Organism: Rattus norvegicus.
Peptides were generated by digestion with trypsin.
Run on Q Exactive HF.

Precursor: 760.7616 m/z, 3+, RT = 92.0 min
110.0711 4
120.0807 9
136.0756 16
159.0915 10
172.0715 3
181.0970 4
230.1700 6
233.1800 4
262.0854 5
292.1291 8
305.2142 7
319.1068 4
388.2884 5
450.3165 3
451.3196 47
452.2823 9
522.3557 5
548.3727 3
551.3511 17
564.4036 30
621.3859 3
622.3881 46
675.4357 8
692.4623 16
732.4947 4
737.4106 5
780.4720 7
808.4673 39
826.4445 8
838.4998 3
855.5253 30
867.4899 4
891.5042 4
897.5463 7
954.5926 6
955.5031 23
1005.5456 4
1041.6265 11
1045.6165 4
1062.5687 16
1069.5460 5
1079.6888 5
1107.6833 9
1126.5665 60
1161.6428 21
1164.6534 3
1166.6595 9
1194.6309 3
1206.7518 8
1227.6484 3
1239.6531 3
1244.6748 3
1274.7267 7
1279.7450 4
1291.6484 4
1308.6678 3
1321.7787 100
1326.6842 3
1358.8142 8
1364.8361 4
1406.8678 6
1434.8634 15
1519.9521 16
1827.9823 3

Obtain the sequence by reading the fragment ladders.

Neutral mass 2279.263 Da (precursor m/z 760.7616, 3+).

The y-ion series, read from the C-terminus, with a start of 19.018 (water plus a proton):
y1 451.3196: +432.3018 = K(+304.21)
y2 564.4036: +113.0840 = L/I
y3 692.4623: +128.0587 = Q
y4 855.5253: +163.0630 = Y
y5 954.5926: +99.0673 = V
y6 1041.6265: +87.0339 = S
The gap from the last y ion to the whole peptide (MH+) is 1238.64, which corresponds to residues not identified by this step

b-ion series, N-terminus onward, starting at 1.007 (a proton):
b1 452.2823: +451.2750 = F with the terminal +304.21
b2 551.3511: +99.0688 = V
b3 622.3881: +71.0370 = A
b4 808.4673: +186.0792 = W
b5 955.5031: +147.0358 = M(+15.99)
b6 1069.5460: +114.0429 = N
b7 1126.5665: +57.0205 = G
b8 1239.6531: +113.0866 = L/I
b9 1326.6842: +87.0311 = S

Answer: the peptide is (+304.21)-FVAWM(+15.99)NGLSVYQIK(+304.21), with calculated mass 2279.263 Da. The mass differences alone cannot distinguish L from I.

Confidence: 0.99
Fragment annotation:
| m/z | ion |
|---|---|
| 451.32 | y1 |
| 564.40 | y2 |
| 692.46 | y3 |
| 855.53 | y4 |
| 954.59 | y5 |
| 1041.63 | y6 |
| 452.28 | b1 |
| 551.35 | b2 |
| 622.39 | b3 |
| 808.47 | b4 |
| 955.50 | b5 |
| 1069.55 | b6 |
| 1126.57 | b7 |
| 1239.65 | b8 |
| 1326.68 | b9 |
| 675.44 | y3-NH3 |
| 838.50 | y4-NH3 |
| 891.50 | b5-CH4SO |
| 1005.55 | b6-CH4SO |
| 1062.57 | b7-CH4SO |
| 1308.67 | b9-H2O |
| 780.47 | a4 |
| 172.07 | internal-NG |
| 262.09 | internal-M(+15.99)N |
| 292.13 | internal-YQ |
| 319.11 | internal-M(+15.99)NG |
| 120.08 | immonium F |
| 136.08 | immonium Y |
| 159.09 | immonium W |
| 305.21 | whole tag |